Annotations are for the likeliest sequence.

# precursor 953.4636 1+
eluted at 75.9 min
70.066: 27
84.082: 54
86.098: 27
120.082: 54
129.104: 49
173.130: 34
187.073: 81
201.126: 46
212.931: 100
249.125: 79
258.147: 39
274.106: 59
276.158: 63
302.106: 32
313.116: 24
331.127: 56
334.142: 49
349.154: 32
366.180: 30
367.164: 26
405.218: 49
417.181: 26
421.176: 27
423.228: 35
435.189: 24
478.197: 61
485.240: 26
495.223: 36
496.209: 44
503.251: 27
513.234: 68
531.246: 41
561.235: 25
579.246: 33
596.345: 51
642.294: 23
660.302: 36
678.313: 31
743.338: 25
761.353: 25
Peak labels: y3 (276.158), y4 (423.228), b2 (201.126), b3 (258.147), b6 (531.246), b7 (678.313), y4-H2O (405.218), b6-H2O (513.234), b7-H2O (660.302), b8-H2O (761.353), a2 (173.130), a6 (503.251), int SGE (274.106), int GSGE (331.127), int GEF (334.142), int SGEF (421.176), int GEFT (435.189), imm. L/I (86.098), imm. F (120.082)
Candidate: SLGSGEFTGV, probable, 90%
PTMs: none
Theoretical neutral mass: 952.4502 Da
Precursor neutral mass: 952.456 Da

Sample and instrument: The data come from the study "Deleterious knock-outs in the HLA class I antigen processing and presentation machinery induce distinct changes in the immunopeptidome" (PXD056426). Sample source (organism): Homo sapiens. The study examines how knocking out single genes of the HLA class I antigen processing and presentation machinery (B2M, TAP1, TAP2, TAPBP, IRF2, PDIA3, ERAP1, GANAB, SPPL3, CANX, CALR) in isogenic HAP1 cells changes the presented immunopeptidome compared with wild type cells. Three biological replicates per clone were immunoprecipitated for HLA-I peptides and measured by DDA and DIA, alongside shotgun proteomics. Measurement was carried out with no protease digestion. Note that the data were acquired on Q Exactive HF with HCD fragmentation.